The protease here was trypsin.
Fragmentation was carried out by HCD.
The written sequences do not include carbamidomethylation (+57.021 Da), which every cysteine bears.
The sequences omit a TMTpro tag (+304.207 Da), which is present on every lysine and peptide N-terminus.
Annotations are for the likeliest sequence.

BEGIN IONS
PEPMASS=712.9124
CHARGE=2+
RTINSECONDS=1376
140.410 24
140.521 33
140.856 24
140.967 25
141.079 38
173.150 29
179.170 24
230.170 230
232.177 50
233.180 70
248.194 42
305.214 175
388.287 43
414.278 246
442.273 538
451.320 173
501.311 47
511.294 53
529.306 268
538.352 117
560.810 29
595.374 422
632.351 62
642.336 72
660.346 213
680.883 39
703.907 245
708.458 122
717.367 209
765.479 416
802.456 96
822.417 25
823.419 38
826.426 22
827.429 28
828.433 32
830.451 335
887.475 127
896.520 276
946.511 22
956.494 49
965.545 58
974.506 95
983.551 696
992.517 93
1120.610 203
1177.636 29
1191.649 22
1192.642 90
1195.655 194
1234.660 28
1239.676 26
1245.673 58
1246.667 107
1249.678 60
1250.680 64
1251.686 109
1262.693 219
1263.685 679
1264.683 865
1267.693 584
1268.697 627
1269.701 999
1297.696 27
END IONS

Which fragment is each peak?
305.214: intact tag; 414.278: a1; 442.273: b1; 451.320: y1; 501.311: a2; 511.294: b2-H2O; 529.306: b2; 538.352: y2; 595.374: y3; 632.351: a3; 642.336: b3-H2O; 660.346: b3; 703.907: precursor-H2O²⁺; 708.458: y4; 717.367: b4; 765.479: y5; 802.456: a5; 830.451: b5; 887.475: b6; 896.520: y6; 946.511: a7; 956.494: b7-H2O; 965.545: y7-H2O; 974.506: b7; 983.551: y7

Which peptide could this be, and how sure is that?
HSMGLGSK
ID confidence: 99%

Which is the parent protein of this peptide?
Pyruvate carboxylase, mitochondrial (Pc, Q05920), residues 879 to 886; it is shared, with other genes numbering 1.